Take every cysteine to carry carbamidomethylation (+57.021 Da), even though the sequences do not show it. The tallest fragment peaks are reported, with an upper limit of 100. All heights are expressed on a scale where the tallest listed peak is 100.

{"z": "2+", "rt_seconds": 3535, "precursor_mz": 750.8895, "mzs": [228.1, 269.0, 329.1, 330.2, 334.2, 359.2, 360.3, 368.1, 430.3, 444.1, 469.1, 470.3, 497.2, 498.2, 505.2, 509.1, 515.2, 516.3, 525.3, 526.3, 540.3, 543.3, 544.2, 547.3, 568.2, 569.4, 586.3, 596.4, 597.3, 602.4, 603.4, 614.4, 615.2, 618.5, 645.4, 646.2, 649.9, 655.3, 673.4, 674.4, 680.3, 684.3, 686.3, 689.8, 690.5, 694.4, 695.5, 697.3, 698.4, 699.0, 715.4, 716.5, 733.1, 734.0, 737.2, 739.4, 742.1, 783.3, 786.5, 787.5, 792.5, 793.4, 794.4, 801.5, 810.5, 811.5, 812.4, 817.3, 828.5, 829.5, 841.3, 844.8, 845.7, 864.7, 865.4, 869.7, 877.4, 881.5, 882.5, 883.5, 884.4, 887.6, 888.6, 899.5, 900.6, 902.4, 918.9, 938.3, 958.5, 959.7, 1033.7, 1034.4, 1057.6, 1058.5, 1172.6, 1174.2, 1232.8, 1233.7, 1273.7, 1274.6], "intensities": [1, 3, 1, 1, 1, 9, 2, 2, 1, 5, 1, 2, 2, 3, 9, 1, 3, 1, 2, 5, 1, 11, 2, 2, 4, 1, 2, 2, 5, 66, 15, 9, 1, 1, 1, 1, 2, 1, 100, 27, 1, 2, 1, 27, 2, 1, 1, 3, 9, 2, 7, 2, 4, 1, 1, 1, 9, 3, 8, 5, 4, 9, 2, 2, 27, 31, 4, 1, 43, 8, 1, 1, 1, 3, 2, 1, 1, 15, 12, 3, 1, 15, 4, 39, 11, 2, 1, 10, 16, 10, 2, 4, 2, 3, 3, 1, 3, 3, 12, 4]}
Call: NLTDVATLAPHVYS (confident, 99%)
Modifications: none
Formula: C67H105N17O22
Error: +1.6 ppm
Intensity explained: 76%
Backbone bonds with an ion: 9 of 13
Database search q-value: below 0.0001
Source protein: Hypoxanthine phosphoribosyltransferase (H641_05175, U1GFA0)
Residues: 170-183
Observed mass: 1499.764 Da
Residues whose order the peaks leave open: N1-L2, D4-V5, H11-V12, Y13-S14
Ions assigned: 269.0 -> y2, 505.2 -> y4, 602.4 -> y5, 673.4 -> y6, 786.5 -> y7, 887.6 -> y8, 958.5 -> y9, 1172.6 -> y11, 1273.7 -> y12, 543.3 -> b5, 614.4 -> b6, 715.4 -> b7, 828.5 -> b8, 899.5 -> b9, 1232.8 -> b12, 525.3 -> b5-H2O, 526.3 -> b5-NH3, 596.4 -> b6-H2O, 597.3 -> b6-NH3, 697.3 -> b7-H2O, 698.4 -> b7-NH3, 810.5 -> b8-H2O, 811.5 -> b8-NH3, 881.5 -> b9-H2O, 586.3 -> a6, 742.1 -> p-H2O++, 544.2 -> b5 13C, 603.4 -> y5 13C, 615.2 -> b6 13C, 674.4 -> y6 13C, 716.5 -> b7 13C, 787.5 -> y7 13C, 812.4 -> b8-NH3 13C, 829.5 -> b8 13C, 888.6 -> y8 13C, 900.6 -> b9 13C, 959.7 -> y9 13C, 1274.6 -> y12 13C

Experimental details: The sample was taken from Cutibacterium granulosum DSM 20700. Proteolysis was carried out with trypsin. Fragmentation by CID; spectra measured on Orbitrap Fusion Lumos. Fragment tolerance: 0.5 m/z.